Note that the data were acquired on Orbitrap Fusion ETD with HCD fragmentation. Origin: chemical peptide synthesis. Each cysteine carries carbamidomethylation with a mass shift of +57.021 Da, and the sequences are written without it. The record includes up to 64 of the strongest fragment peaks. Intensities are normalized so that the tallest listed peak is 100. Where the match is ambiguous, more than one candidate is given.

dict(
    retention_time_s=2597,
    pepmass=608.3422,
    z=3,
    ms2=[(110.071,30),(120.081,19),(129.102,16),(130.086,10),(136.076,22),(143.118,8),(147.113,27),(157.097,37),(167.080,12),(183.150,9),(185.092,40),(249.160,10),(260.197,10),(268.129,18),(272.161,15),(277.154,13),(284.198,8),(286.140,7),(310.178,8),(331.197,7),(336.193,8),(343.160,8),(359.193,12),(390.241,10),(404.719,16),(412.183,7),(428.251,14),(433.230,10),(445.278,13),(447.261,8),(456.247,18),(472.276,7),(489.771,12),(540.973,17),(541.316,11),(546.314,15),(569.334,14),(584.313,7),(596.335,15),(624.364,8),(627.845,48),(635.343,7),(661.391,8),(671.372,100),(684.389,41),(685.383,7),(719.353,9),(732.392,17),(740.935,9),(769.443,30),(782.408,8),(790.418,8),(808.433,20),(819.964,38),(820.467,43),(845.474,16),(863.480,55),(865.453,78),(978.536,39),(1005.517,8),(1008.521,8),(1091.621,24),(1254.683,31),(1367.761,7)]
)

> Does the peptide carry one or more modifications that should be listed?
No, nothing to report.

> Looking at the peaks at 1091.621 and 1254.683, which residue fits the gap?
The two peaks differ by 163.062; this matches tyrosine (Y), residue mass 163.063.

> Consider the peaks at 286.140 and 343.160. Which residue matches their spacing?
Difference 57.020, in line with glycine (G) (residue mass 57.021).

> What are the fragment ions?
147.11 y1
260.20 y2
445.28 y4
671.37 y6
336.19 y6^2
808.43 y7
404.72 y7^2
865.45 y8
433.23 y8^2
978.54 y9
489.77 y9^2
1091.62 y10
546.31 y10^2
1254.68 y11
627.85 y11^2
1367.76 y12
684.39 y12^2
740.94 y13^2
769.44 y14^2
819.96 y15^2
863.48 y16^2
185.09 b2
286.14 b3
343.16 b4
456.25 b5
569.33 b6
732.39 b7
845.47 b8
782.41 b15^2
129.10 y1-H2O
130.09 y1-NH3
428.25 y4-NH3
790.42 y7-H2O
167.08 b2-H2O
268.13 b3-H2O
157.10 a2
249.16 int IY-CO
272.16 int TGL
277.15 int IY
284.20 int GLI
359.19 int STGL
390.24 int LIY
412.18 int PEGQ
447.26 int GLIY
110.07 Imm-H
136.08 Imm-Y
820.47 y15^2 iso1

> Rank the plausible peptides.
PSTGLIYLIGHPEGQIK (0.99)